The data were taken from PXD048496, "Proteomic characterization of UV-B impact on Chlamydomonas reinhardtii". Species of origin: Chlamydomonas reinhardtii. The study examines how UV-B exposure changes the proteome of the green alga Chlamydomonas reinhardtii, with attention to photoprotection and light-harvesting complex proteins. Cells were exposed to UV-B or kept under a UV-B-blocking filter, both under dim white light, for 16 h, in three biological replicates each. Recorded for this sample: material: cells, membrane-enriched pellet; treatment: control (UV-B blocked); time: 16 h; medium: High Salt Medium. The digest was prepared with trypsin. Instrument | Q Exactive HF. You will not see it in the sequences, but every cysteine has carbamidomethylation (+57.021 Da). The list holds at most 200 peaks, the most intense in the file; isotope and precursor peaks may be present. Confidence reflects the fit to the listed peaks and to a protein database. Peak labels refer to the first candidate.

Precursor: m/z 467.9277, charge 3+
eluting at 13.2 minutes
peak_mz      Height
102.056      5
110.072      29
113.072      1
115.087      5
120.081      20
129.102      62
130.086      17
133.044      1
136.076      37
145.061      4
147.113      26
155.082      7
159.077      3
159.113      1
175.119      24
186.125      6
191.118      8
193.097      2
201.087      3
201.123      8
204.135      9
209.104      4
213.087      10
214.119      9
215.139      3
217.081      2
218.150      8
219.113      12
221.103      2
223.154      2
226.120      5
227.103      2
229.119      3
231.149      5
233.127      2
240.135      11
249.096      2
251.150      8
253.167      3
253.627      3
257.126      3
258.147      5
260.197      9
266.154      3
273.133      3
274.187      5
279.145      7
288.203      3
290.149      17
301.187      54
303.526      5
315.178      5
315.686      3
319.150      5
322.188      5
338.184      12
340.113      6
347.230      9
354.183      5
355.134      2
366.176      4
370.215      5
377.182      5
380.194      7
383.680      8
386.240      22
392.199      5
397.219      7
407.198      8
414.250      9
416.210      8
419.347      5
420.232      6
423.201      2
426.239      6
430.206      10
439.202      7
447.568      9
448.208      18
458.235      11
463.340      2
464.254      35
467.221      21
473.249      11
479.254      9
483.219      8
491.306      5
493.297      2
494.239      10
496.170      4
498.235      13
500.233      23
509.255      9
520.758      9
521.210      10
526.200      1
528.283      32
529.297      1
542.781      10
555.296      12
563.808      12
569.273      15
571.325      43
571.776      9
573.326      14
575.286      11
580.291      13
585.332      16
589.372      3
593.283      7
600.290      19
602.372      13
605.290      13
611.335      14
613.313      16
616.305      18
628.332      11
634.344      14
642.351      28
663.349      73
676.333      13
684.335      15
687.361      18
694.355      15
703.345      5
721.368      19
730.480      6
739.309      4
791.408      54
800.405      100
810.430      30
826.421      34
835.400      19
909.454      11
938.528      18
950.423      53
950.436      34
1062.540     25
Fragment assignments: [(147.113, "y1 +K"), (204.135, "y2 +G"), (301.187, "y3 +P"), (464.254, "y4 +Y"), (663.349, "y6 +AQ"), (800.405, "y7 +H"), (528.283, "y10(2+) +AAI"), (563.808, "y11(2+) +A"), (602.372, "b6"), (370.215, "b7(2+) +H"), (938.528, "b9 +AQ"), (628.332, "b12(2+) +YPG"), (129.102, "y1-H2O"), (130.086, "y1-NH3"), (186.125, "y2-H2O"), (575.286, "y5-NH3"), (392.199, "y7-NH3(2+)"), (555.296, "y11-NH3(2+)"), (585.332, "b6-NH3"), (397.219, "b8-NH3(2+)"), (542.781, "b10-NH3(2+)"), (214.119, "AAA internal"), (290.149, "FAA internal"), (322.188, "AIH internal"), (110.072, "immonium H"), (120.081, "immonium F"), (136.076, "immonium Y")]
Top hit: KFAAAIHAQYPGK (99%)
Modified residues: none | Elemental formula: C66H100N18O16 | Calculated monoisotopic mass: 1400.7565 Da | Backbone bonds with an ion: 8 of 12 | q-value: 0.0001 | Precursor neutral mass: 1400.761 Da | Order taken from the database: K1-F2, A4-I6, A8-Q9